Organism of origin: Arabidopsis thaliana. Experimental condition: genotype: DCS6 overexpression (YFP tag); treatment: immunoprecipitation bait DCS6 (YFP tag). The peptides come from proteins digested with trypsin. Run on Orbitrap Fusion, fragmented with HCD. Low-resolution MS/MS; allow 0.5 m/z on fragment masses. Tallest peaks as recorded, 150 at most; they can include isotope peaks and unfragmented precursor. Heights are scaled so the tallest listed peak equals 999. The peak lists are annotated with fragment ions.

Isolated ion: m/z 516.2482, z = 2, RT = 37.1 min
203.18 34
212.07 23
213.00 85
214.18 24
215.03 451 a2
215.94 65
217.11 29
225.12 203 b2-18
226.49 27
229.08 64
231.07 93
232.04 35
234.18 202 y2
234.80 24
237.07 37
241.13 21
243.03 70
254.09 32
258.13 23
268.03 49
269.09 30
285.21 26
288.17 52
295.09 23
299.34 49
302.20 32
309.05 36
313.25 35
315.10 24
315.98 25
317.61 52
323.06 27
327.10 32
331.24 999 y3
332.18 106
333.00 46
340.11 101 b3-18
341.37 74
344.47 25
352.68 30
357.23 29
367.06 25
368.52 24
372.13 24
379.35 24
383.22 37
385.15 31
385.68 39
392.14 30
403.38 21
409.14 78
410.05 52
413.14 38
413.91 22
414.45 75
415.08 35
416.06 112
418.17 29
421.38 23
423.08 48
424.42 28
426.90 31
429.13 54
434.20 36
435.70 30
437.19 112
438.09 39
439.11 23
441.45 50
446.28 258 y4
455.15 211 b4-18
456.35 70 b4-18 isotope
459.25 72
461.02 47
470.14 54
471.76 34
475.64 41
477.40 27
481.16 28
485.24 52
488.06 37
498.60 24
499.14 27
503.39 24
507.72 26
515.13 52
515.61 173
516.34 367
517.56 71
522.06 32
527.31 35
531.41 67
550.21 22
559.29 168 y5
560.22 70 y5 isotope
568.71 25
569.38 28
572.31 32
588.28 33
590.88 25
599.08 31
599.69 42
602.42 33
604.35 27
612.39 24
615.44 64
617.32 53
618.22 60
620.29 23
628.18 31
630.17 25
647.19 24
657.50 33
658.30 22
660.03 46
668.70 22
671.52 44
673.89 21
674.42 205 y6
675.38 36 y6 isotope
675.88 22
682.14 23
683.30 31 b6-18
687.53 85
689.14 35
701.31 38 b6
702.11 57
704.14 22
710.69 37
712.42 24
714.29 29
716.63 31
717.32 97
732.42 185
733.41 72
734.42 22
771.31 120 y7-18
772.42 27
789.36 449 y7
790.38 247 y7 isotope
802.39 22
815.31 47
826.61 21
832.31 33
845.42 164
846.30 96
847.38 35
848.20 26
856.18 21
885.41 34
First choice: ELDDLDPSK 0.99
Modifications: none
Elemental formula: C43H70N10O19
Calculated monoisotopic mass: 1030.4819 Da
Error: -0.0 ppm
Matched intensity: 39%
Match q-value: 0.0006
Measured neutral mass: 1030.482 Da